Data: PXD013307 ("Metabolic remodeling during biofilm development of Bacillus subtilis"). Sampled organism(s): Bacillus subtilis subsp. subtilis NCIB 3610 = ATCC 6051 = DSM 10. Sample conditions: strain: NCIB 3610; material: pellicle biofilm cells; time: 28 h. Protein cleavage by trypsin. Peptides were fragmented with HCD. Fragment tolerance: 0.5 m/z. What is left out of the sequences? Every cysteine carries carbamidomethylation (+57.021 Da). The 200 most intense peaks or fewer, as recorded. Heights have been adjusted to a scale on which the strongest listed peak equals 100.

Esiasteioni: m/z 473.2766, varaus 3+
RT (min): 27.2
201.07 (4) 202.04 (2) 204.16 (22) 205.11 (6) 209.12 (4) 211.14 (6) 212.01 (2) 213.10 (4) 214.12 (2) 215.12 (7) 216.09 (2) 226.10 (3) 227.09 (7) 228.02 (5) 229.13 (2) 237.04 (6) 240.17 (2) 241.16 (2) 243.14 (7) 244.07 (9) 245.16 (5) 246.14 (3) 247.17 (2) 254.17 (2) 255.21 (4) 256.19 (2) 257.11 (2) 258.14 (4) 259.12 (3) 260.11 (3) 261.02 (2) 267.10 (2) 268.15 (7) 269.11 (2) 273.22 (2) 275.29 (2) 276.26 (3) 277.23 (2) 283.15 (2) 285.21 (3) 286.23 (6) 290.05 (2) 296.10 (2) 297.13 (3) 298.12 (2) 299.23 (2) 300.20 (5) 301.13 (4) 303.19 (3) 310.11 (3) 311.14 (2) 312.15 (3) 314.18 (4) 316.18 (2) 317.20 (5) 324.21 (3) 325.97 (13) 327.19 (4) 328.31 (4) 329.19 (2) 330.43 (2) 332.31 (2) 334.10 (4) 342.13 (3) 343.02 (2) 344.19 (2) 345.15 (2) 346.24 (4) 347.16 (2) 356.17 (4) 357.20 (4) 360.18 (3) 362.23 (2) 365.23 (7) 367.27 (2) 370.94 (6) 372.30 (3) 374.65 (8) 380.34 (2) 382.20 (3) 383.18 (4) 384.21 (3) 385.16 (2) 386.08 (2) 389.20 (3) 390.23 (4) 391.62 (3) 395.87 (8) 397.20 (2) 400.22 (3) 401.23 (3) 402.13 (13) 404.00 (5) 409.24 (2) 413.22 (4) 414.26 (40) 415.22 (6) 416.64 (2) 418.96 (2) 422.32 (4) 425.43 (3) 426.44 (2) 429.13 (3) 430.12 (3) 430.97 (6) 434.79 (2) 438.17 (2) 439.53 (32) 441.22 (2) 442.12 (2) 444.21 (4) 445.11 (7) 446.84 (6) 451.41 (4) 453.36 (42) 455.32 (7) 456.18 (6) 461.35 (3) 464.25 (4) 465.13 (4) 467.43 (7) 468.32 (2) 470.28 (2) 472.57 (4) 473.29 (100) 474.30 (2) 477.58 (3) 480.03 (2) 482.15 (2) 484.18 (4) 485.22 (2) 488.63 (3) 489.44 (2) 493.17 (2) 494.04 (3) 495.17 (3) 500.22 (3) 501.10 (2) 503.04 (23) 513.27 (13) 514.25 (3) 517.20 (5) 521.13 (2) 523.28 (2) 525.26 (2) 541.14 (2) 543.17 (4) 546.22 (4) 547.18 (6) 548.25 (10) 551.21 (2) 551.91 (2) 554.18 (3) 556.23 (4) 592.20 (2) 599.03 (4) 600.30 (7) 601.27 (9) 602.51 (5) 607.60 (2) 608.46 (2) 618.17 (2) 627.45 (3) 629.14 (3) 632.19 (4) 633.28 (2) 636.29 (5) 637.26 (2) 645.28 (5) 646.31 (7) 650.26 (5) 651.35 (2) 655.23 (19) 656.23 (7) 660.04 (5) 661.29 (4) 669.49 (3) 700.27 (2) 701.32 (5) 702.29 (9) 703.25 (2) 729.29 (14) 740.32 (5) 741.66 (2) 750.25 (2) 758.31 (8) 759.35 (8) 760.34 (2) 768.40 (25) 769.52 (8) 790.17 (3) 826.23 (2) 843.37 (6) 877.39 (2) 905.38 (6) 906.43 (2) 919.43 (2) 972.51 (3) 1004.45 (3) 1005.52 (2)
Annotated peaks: 204.16: y2 +GK, 317.20: y3 +I, 414.26: y4 +P, 513.27: y5 +V, 325.97: y6++ +H, 439.53: y8++ +NI, 402.13: y11+++ +K(+70.04)AG, 660.04: y12++ +D, 215.12: b2 +VD, 413.22: b3 +K(+70.04), 484.18: b4 +A, 655.23: b6 +GN, 328.31: b6++, 768.40: b7 +I, 905.38: b8 +H, 453.36: b8++, 1004.45: b9 +V, 636.29: b12++ +PIG, 300.20: y3-NH3, 503.04: b9++ or y10++, 415.22: y4 isotope, 514.25: y5 isotope, 656.23: b6 isotope, 769.52: b7 isotope, 906.43: b8 isotope
Suggested sequence: VDK(+70.04)AGNIHVPIGK, 0.85; alternatively none of these, 0.15
Mods: butyrylation on K3; Formula: C64H108N18O18; Theoretical neutral mass: 1416.8089 Da; Backbone bonds with an ion: 12 of 12; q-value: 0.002; Protein: Large ribosomal subunit protein uL1 (rplA, Q06797); Location: 165-177; Organism: Bacillus subtilis; Neutral mass: 1416.808 Da; Order taken from the database: none